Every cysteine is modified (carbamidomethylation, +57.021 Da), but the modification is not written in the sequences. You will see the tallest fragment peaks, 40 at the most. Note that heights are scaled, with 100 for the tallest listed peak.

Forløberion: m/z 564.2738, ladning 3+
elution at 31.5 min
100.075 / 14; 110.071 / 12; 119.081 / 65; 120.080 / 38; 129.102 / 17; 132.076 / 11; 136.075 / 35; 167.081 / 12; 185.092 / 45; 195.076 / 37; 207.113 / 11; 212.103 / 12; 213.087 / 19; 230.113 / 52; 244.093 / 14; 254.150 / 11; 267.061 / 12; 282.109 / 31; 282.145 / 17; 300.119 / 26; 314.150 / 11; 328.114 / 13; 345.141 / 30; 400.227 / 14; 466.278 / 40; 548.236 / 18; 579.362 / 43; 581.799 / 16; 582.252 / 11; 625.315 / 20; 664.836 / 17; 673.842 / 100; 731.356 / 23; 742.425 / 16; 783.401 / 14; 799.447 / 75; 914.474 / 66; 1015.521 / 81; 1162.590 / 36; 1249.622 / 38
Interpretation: TQDPSFTN[+0.9840]GYIYRK
Confidence in the match: very high, 99%
Not ruled out: none
Mods: deamidation on N8
Formula: C76H111N19O25
Calculated monoisotopic mass: 1689.7999 Da
Mass error: -0.2 ppm
Intensity explained: 81%
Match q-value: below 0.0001
Precursor neutral mass: 1689.800 Da
Order taken from the database: T1-Q2, Y12-K14
Identified fragments:
673.842	y11^2
1015.521	y8
799.447	y6
914.474	y7
230.113	b2
185.092	PS internal
579.362	y4
466.278	y3
120.080	immonium F
1249.622	y10
1162.590	y9
136.075	immonium Y
282.109	DPS-18 internal
345.141	b3
300.119	DPS internal
731.356	y12^2
625.315	y10^2
213.087	b2-17
548.236	PSFTN[+0.9840] internal
129.102	y1-18
664.836	y11-18^2
581.799	y9^2
742.425	y5
244.093	QD internal
400.227	y6^2
328.114	b3-17
212.103	b2-18
167.081	PS-18 internal

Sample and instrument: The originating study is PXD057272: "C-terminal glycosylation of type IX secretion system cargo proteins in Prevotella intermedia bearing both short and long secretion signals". In terms of species, the sample is from Prevotella intermedia ATCC 25611 = DSM 20706. The proteins had been digested by trypsin. Instrument: Orbitrap Fusion Lumos.